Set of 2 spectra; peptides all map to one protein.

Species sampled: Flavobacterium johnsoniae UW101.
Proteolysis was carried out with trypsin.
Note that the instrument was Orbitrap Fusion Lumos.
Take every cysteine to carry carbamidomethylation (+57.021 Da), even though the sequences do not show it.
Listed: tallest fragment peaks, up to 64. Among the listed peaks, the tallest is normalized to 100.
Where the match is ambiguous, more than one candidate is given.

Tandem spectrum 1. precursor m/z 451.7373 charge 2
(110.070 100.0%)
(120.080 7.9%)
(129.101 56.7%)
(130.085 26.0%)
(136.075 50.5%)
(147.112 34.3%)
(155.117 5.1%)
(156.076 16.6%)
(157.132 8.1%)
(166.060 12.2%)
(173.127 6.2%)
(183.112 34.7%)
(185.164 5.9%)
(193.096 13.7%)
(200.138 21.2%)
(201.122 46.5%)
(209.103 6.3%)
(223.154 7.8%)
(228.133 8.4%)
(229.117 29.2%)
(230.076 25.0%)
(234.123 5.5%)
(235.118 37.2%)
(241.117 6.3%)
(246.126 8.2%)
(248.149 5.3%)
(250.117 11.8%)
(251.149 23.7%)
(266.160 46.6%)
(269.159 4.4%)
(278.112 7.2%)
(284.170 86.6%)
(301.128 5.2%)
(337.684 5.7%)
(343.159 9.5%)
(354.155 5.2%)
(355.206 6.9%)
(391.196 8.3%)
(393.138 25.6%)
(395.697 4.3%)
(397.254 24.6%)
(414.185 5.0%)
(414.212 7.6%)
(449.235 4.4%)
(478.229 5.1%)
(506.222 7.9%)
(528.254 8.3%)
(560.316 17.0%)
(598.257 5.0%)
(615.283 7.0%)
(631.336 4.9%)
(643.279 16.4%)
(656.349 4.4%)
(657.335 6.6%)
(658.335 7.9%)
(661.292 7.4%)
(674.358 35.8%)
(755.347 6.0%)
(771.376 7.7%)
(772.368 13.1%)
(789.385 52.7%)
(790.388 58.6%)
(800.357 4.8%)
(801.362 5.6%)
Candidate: LDNYLHK
Reliability: 99%
Interpreted peaks:
ion	m/z
immonium H	110.07
y2	284.17
y1-18	129.10
y6	789.39
immonium Y	136.08
y2-18	266.16
a2	201.12
y5	674.36
y1	147.11
b2	229.12
y1-17	130.09
int(DNY)	393.14
int(DN)	230.08
y3	397.25
int(LH)	251.15
y4	560.32
int(NY-28)	250.12
b3	343.16
int(NYL)	391.20
int(NYLH)	528.25
b4	506.22
int(LH-28)	223.15
y6-18	771.38
int(YLH)	414.21
int(NY)	278.11
y5-17	657.34
y5(2+)	337.68
a4	478.23

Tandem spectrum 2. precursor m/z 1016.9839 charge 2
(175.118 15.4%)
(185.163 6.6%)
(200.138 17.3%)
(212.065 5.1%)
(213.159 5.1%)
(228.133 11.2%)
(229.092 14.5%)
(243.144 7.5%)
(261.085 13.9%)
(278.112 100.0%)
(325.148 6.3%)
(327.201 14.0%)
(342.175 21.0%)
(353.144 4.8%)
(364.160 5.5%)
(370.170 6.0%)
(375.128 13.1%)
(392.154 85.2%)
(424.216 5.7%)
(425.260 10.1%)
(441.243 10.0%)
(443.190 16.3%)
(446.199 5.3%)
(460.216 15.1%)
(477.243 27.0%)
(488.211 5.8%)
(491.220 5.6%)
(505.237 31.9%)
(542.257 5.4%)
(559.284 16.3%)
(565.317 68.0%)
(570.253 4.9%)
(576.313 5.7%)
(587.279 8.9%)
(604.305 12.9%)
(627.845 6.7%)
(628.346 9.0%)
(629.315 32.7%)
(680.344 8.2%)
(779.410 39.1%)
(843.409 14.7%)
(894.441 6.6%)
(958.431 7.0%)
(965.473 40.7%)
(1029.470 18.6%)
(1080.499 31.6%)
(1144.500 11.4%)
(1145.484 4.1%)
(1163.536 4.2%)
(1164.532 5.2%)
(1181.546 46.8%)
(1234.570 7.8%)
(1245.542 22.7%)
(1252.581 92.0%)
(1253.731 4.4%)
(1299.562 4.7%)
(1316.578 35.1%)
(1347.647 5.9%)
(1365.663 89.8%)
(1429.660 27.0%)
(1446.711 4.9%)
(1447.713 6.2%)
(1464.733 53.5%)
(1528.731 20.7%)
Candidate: YNNIVIATDADVDGM(+15.99)HIR
Reliability: 99%
Interpreted peaks:
ion	m/z
b2	278.11
y12-64	1252.58
y13-64	1365.66
b3	392.15
y5-64	565.32
y14-64	1464.73
y11-64	1181.55
y9-64	965.47
y7-64	779.41
y12	1316.58
y5	629.32
b4	505.24
y10-64	1080.50
a4	477.24
y13	1429.66
y11	1245.54
int(NNI)	342.18
y14	1528.73
y9	1029.47
y1	175.12
y7	843.41
int(NIV)	327.20
b2-17	261.09
b3-17	375.13
b5	604.31
y10	1144.50
y3	425.26
int(NNIV)	441.24
b5-17	587.28
y6-64	680.34
y8	958.43
y8-64	894.44
b4-17	488.21
a5	576.31
a3	364.16
y12-17	1299.56

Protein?
DNA topoisomerase (ATP-hydrolyzing) (Fjoh_2473, A5FH12).

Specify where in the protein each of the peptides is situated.
LDNYLHK (345-351), YNNIVIATDADVDGMHIR (479-496).

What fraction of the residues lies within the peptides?
25 of the 622 residues, or 4%.